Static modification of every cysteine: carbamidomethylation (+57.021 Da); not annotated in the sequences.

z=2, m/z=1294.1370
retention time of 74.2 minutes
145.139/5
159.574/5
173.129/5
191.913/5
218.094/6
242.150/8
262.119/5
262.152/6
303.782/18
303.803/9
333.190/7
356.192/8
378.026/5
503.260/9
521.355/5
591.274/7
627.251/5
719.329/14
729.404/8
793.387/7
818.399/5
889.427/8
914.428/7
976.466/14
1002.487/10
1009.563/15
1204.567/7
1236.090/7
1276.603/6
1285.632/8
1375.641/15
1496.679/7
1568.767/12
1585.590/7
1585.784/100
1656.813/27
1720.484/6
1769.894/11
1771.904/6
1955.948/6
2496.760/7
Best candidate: LQNFEADLAPIGNEVSAVQEEASR
Match confidence: secure, 99%
Modifications: none
Elemental formula: C110H175N31O41
Precursor error: +1.3 ppm
Explained intensity: 69%
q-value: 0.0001
Termini: one end was not made by the enzyme
Fragment ions:
145.139/5 ?
159.574/5 ?
173.129/5 ?
191.913/5 ?
218.094/6 ?
242.150/8 b2
262.119/5 int NF
262.152/6 y2
303.782/18 ?
303.803/9 ?
333.190/7 y3
356.192/8 b3
378.026/5 ?
503.260/9 b4
521.355/5 ?
591.274/7 y5
627.251/5 ?
719.329/14 y6
729.404/8 ?
793.387/7 y15++
818.399/5 y7
889.427/8 y8
914.428/7 b8-NH3
976.466/14 y9
1002.487/10 b9
1009.563/15 ?
1204.567/7 y11
1236.090/7 ?
1276.603/6 ?
1285.632/8 prec-NH3++
1375.641/15 y13
1496.679/7 ?
1568.767/12 y15-NH3
1585.590/7 ?
1585.784/100 y15
1656.813/27 y16
1720.484/6 ?
1769.894/11 b17
1771.904/6 ?
1955.948/6 y19
2496.760/7 ?

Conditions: Sample species: Actinia fragacea. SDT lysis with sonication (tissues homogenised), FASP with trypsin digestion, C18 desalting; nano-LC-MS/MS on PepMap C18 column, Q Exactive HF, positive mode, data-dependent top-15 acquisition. Sample conditions: extract: SDT buffer protein extract, trypsin digest. Digested with trypsin. Instrument and fragmentation method: Q Exactive HF, HCD.